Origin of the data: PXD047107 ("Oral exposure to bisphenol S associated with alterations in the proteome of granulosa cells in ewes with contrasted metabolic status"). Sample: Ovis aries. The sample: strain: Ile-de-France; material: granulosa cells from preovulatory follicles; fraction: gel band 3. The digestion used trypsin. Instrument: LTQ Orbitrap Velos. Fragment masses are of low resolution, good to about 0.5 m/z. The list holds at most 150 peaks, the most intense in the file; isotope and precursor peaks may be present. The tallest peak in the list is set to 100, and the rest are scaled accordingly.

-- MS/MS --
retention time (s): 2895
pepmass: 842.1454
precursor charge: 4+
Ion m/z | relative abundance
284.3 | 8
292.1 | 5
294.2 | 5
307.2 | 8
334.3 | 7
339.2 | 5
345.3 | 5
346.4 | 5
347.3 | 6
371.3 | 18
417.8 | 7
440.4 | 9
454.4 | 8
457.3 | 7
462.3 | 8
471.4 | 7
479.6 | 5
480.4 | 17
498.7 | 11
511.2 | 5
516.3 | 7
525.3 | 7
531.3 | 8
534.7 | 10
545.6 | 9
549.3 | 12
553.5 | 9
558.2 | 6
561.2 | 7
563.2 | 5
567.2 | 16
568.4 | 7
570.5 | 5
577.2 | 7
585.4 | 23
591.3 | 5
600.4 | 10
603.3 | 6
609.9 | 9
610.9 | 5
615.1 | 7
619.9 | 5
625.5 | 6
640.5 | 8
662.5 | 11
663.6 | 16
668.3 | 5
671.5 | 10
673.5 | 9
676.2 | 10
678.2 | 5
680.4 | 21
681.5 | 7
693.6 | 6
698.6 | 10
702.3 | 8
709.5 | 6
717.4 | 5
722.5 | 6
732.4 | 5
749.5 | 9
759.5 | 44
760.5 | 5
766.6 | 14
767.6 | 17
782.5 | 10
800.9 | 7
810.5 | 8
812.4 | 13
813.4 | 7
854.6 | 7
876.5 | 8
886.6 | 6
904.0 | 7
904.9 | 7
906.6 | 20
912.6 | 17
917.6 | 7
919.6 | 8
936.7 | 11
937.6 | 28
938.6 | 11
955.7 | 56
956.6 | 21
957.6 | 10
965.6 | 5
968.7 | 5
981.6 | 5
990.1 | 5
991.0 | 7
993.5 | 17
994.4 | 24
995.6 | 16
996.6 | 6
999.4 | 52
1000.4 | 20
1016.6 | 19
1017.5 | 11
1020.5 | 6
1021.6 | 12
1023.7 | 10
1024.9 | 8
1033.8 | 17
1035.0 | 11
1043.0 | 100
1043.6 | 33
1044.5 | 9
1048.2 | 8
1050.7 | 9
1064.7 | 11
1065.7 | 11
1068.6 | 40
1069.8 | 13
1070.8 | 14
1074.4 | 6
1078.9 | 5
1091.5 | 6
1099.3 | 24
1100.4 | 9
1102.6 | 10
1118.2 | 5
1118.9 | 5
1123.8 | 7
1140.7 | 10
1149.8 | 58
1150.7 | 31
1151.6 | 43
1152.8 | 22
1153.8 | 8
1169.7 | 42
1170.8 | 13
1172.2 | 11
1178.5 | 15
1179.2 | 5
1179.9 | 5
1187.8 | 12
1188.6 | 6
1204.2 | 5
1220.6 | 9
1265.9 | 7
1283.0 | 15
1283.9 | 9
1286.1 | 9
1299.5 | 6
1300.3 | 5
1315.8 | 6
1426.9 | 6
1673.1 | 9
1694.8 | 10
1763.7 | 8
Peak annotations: 284.3: y2; 371.3: y3; 759.5: y6; 993.5: y8; 1064.7: y9; 1178.5: y10; 1315.8: y11; 1099.3: y19++; 1149.8: y20++; 480.4: b4; 567.2: b5; 680.4: b6; 767.6: b7; 854.6: b8; 1068.6: b10; 1169.7: b11; 585.4: b11++; 1673.1: b16; 1151.6: b21++; 812.4: y7-H2O; 462.3: b4-H2O; 549.3: b5-H2O; 662.5: b6-H2O; 749.5: b7-H2O; 937.6: b9-H2O; 1050.7: b10-H2O; 1265.9: b12-NH3; 955.7: b9 or y16++; 999.4: y17++ or b27+++; 568.4: b5 iso1; 681.5: b6 iso1; 760.5: y6 iso1; 1069.8: b10 iso1; 1170.8: b11 iso1
Peptide: KSTYSLSSTLTLSSSEYQSHNAYAC(cam)EVSHK [secure, 99%]
Mods: carbamidomethylation on C25
Formula: C143H221N39O53S
Error: +0.2 ppm
Cleavages seen: 15 of 29
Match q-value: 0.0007
Species: Ovis aries
Residues whose order the peaks leave open: K1-Y4, T9-L10, L12-E16, Y17-S19, Y23-A24, C25-V27, H29-K30